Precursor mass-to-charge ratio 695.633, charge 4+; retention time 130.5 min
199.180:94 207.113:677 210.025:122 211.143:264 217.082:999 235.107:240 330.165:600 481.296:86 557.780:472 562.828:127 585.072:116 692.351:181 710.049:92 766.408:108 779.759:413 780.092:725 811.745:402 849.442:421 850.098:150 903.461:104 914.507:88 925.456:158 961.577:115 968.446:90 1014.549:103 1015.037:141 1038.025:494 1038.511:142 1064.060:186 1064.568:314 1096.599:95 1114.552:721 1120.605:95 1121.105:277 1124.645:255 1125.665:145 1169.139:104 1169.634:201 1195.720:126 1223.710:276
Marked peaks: 766.408: y6, 903.461: y7 +H, 1114.552: y9 +PN, 557.780: y9++, 1064.060: y18++, 1120.605: y19++ +L, 1169.139: y20++ +P, 779.759: y20+++, 217.082: b2 +SE, 330.165: b3 +I, 780.092: y20+++ M+1, 1064.568: y18++ M+1, 1169.634: y20++ M+1
Candidate peptides:
#1 SEILPLVIRPPTSYVPNHETFLEK (high)
Mods: none
Elemental formula: C129H203N31O37
Share of listed intensity explained: 48%
Bonds covered: 8 of 23
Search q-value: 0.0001
Order taken from the database: S1-E2, V7-V15, P16-N17, E19-K24

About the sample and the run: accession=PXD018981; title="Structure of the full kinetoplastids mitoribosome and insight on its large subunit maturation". Organisms in this study: Leishmania tarentolae and Trypanosoma cruzi cruzi. Digestion protease: trypsin. MS/MS acquired on Q Exactive.